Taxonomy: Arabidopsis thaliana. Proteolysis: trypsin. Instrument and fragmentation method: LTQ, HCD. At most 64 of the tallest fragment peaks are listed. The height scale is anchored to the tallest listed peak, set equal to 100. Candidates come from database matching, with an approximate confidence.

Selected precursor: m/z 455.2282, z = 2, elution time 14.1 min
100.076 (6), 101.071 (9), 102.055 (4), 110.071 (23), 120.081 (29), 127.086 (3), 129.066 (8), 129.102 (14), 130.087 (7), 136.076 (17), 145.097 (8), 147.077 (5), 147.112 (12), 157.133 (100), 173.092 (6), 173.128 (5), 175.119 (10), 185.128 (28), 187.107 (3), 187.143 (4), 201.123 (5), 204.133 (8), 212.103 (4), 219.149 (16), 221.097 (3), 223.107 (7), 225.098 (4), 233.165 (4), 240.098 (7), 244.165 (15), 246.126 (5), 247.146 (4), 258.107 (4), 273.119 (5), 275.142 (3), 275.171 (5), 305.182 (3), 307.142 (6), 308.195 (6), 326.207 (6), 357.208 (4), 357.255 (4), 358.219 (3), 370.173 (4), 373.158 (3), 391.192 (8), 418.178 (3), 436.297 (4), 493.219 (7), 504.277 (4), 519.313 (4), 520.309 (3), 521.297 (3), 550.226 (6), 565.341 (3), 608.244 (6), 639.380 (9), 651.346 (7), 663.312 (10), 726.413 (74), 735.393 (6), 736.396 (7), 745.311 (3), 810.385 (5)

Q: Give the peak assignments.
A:
147.112,y1+
307.142,y2+
550.226,y4+
663.312,y5+
810.385,y6+
247.146,b2+
129.102,y1-H2O+
130.087,y1-NH3+
418.178,y3-NH3+
219.149,a2+
101.071,imm Q
120.081,imm F

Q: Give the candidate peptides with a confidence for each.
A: VFIDQC[+57.0215]K
Confidence: almost certain

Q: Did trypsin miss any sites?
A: No.

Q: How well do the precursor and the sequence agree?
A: A theoretical m/z of 455.2286 puts the error at -0.8 ppm.

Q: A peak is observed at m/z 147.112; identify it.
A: m/z 147.112 is labelled y1+, which refers to the last residue (K), charge 1+.